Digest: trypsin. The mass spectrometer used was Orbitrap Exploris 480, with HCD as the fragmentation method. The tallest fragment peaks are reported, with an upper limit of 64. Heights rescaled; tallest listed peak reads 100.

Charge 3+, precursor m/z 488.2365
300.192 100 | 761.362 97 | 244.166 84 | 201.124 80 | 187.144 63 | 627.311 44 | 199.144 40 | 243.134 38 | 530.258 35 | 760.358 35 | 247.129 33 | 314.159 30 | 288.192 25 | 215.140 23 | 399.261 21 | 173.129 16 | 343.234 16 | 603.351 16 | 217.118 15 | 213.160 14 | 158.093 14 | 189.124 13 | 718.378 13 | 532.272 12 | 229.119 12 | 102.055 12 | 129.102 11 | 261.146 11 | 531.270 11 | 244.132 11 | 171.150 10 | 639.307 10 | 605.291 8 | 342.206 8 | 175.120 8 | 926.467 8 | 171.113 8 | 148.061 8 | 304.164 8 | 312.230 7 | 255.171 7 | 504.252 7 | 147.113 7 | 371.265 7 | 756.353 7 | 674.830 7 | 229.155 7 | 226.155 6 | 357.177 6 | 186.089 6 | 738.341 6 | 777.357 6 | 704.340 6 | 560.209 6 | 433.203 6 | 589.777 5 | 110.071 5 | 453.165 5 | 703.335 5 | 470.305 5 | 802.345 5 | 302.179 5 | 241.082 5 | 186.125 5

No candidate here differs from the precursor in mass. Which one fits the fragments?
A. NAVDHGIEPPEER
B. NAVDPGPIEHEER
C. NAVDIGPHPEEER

A

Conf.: confident, 99%
Labelled peaks:
  102.06 imm(E)
  110.07 imm(H)
  158.09 a2
  175.12 y1
  186.09 b2
  304.16 y2
  314.16 y5^2
  433.20 y3
  530.26 y4
  532.27 y9^2
  589.78 y10^2
  627.31 y5
  639.31 y11^2
  674.83 y12^2
  738.34 y6-H2O
  756.35 y6
  926.47 y8